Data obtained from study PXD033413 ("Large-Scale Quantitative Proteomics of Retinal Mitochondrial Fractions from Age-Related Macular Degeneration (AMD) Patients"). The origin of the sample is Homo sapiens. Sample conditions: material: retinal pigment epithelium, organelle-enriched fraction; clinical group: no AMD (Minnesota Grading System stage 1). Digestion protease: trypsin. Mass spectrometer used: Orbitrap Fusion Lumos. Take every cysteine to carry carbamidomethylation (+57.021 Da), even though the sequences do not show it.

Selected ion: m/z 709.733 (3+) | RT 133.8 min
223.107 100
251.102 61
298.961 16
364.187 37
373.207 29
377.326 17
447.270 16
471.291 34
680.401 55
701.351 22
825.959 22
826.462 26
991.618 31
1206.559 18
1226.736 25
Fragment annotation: 373.207: y3 +PEK, 680.401: y6 +PPL, 991.618: y9 +IVV, 825.959: y14++, 251.102: b2 +SY, 364.187: b3 +L, 223.107: a2, 447.270: internal PHIV, 826.462: y14++ isotope
ID: SYLLVYYPHIVVPPLPEK (90%)
Chemical formula: C106H159N21O25
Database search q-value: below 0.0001
Protein match: Sorting nexin-4 (SNX4, O95219)
Residues: 115-132
Organism: Homo sapiens
Precursor neutral mass: 2126.177 Da